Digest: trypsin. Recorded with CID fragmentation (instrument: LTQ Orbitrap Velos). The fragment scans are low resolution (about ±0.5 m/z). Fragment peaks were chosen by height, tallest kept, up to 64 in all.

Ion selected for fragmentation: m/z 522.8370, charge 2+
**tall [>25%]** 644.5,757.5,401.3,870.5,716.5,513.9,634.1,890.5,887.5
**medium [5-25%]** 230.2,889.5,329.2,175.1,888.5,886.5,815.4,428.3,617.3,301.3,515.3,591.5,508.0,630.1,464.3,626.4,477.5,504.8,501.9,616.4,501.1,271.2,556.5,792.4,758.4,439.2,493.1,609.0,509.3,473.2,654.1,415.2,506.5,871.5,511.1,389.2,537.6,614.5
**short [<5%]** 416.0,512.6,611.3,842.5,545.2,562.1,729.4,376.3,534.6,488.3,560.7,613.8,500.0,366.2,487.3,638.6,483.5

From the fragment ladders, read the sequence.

The precursor has m/z 522.8370 and charge 2+, which gives a neutral mass of 1043.659 Da.

y ladder from the C-terminus, baseline water + proton = 19.018:
y1 175.1: +156.1 = R
y3 401.3: +226.2 = possibly E + P, or L/I + L/I (order not shown)
y5 617.3: +216.0 = possibly D + T, or E + S (order not shown)
y6 716.5: +99.2 = V
From the final y ion to the full peptide (MH+): 328.2 = V with the terminal +229.16

The b series goes from the N-terminus, and its starting value is a proton (1.007):
b1 329.2: +328.2 = V with the terminal +229.16
b2 428.3: +99.1 = V
b3 515.3: +87.0 = S
b4 644.5: +129.2 = E
b5 757.5: +113.0 = L/I
b6 870.5: +113.0 = L/I
Whole peptide (MH+, less water) minus the last b ion: 156.2 = R

Result: (tmt)-VVSELLR, 1043.654 Da (calculated). Note that the steps do not separate L from I.

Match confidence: strong, 95%
Fragment matches:
y1+ 175.1
y2-NH3+ 271.2
a1+ 301.3
b1+ 329.2
y3+ 401.3
b2+ 428.3
a3+ 487.3
p-H2O++ 513.9
b3+ 515.3
a4+ 616.4
y5+ 617.3
b4-H2O+ 626.4
b4+ 644.5
y6+ 716.5
a5+ 729.4
b5+ 757.5
b5+ 13C 758.4
b6+ 870.5
b6+ 13C 871.5